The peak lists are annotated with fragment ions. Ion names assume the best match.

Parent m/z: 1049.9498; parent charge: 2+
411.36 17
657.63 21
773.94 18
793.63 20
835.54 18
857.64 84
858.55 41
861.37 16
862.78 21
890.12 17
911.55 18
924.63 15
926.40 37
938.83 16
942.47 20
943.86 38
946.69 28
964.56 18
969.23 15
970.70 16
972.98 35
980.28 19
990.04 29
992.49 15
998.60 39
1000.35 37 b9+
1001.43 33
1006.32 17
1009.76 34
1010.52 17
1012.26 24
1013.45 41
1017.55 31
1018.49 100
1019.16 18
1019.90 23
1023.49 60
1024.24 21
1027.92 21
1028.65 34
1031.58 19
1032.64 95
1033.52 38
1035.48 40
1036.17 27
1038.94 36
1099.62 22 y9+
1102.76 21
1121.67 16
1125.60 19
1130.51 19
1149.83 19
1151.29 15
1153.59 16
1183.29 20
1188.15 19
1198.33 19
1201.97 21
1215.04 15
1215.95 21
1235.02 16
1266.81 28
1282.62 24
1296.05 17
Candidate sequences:
  (pyro)-QSETVELDDEIPM(ox)GDEHR	90%
Formula: C85H131N23O37S | Precursor error: +2.5 ppm | Intensity explained: 3% | Backbone bonds with an ion: 1 of 17 | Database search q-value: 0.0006 | From protein: 26S proteasome non-ATPase regulatory subunit 2 homolog (SELMODRAFT_271706, D8SM49) | Position in protein: 289-306 | Taxon: Selaginella moellendorffii

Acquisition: Material from Selaginella moellendorffii was analysed. Co-fractionation mass spectrometry of a native protein extract from the spike moss Selaginella moellendorffii to discover conserved protein complexes. One extract from green tissue was separated by size exclusion chromatography and by a triple-column ion exchange series, and each fraction was analysed by LC-MS/MS. Experimental condition: run type: fraction series; material: green tissue; extract: native protein extract, size exclusion chromatography; fraction: SEC fraction 06. Proteolytic enzyme: trypsin. Spectra from Orbitrap Fusion Lumos. Low-resolution MS/MS; allow 0.5 m/z on fragment masses.